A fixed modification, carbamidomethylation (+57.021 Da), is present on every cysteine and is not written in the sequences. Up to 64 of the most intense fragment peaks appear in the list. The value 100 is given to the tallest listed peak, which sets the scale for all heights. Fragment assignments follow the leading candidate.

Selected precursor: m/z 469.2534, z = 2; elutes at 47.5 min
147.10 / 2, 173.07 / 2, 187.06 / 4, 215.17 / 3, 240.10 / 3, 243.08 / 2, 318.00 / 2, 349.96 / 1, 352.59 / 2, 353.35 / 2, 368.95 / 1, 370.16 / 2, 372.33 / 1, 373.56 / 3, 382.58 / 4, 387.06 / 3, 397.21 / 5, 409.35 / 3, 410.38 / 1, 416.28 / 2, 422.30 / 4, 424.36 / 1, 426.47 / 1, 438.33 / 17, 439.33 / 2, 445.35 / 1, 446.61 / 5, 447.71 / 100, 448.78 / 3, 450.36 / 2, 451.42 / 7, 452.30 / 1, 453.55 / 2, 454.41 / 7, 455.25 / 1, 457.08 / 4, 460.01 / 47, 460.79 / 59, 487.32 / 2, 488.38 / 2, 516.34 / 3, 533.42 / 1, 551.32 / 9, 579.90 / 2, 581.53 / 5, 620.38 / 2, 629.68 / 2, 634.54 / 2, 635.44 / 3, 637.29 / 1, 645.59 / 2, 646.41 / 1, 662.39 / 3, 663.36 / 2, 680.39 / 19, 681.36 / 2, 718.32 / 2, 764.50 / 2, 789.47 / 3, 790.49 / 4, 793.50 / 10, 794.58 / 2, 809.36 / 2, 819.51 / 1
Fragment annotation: 147.10: y(1); 422.30: y(3); 551.32: y(4); 680.39: y(5); 793.50: y(6); 397.21: y(6)++; 516.34: b(4); 662.39: y(5)-H2O; 240.10: b(2)-H2O; 460.01: parent-H2O++; 681.36: y(5) 13C; 794.58: y(6) 13C
Sequence: [+43.0058]-TLEEFKK (0.85)
Calculated mass: 936.4916 Da | Precursor error: +0.6 ppm | Bond coverage: 5 of 6 | Protein match: Uncharacterized N-acetyltransferase YlbP (ylbP, O34468) | Residues: 13-19 | Organism: Bacillus subtilis | Residues the ladder does not order: F5-K6

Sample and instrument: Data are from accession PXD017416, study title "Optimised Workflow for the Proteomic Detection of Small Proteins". The biological source of the sample is Bacillus subtilis subsp. subtilis str. 168. Experimental condition: strain: 168 trp+; material: cells; extract: Lys-C digest; method: LTQ Orbitrap Elite, CID. Fragmentation method: CID. The fragment scans are low resolution (about ±0.5 m/z).